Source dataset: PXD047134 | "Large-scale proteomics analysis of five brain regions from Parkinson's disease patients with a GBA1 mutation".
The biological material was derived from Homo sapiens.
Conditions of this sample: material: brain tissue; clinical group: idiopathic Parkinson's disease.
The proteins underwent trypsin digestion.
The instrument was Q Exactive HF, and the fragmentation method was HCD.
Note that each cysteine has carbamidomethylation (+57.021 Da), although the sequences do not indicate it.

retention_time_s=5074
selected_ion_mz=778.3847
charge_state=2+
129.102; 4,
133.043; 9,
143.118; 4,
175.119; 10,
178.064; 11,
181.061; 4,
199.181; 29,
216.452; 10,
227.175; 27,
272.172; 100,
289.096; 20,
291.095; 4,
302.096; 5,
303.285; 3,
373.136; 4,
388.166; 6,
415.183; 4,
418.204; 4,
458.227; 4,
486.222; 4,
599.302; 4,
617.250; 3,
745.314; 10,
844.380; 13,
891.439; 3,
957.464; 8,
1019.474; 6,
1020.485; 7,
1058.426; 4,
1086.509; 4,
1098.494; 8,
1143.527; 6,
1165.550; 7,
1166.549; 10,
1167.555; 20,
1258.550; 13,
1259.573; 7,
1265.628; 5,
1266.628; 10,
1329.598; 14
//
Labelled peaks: 175.119 y1 +R; 272.172 y2 +P; 617.250 y5 +DDD; 745.314 y6 +Q; 844.380 y7 +V; 957.464 y8 +I; 1086.509 y9 +E; 1143.527 y10 +G; 1258.550 y11 +N(+0.98); 1329.598 y12 +A; 227.175 b2 +IL; 599.302 b6; 199.181 a2; 302.096 int N(+0.98)GE; 373.136 int AN(+0.98)GE; 415.183 int N(+0.98)GEI
ID: ILAN(+0.98)GEIVQDDDPR [0.99]
Modified residues: deamidation on N4; Molecular formula: C65H106N18O26; Monoisotopic mass: 1554.7526 Da; Error: +1.5 ppm; Explained intensity: 59%; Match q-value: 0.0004; Protein: Protein FAM241B (FAM241B, Q96D05); Residues: 4-17; Order not shown by the fragments: none